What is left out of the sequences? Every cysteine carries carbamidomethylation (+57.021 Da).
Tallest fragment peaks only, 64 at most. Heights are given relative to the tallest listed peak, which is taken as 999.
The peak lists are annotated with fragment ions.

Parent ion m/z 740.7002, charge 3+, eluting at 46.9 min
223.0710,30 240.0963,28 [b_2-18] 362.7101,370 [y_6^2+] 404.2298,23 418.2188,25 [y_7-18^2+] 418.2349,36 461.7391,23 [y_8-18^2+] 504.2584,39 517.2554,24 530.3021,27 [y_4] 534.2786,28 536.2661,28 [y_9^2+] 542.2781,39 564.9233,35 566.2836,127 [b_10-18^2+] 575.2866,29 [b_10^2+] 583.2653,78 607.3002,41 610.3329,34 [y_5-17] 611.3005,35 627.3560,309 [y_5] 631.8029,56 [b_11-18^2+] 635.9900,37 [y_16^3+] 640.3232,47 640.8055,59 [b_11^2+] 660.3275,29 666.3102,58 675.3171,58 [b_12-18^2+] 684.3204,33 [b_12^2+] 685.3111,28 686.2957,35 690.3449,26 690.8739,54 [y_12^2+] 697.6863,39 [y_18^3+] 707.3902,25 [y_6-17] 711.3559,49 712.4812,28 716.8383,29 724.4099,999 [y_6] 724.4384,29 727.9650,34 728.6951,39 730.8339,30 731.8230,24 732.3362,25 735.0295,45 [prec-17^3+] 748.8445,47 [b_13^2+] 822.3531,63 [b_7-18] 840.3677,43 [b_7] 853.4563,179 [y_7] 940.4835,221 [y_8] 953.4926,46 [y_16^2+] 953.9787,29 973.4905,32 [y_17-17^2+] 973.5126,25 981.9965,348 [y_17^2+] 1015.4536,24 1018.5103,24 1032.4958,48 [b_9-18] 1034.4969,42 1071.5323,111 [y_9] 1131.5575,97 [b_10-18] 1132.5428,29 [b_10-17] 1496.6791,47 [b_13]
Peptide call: EQGPQYHPIVMSEPPINQR, probability 50% or EQGPQYHPLVMSEPPINQR, probability 50%
Neutral mass: 2219.079 Da

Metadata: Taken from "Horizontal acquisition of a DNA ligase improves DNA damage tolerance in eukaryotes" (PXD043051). Organism: Adineta vaga. Sample details: material: whole animal soluble protein extract. The protease here was trypsin. Instrument for these spectra: timsTOF Pro.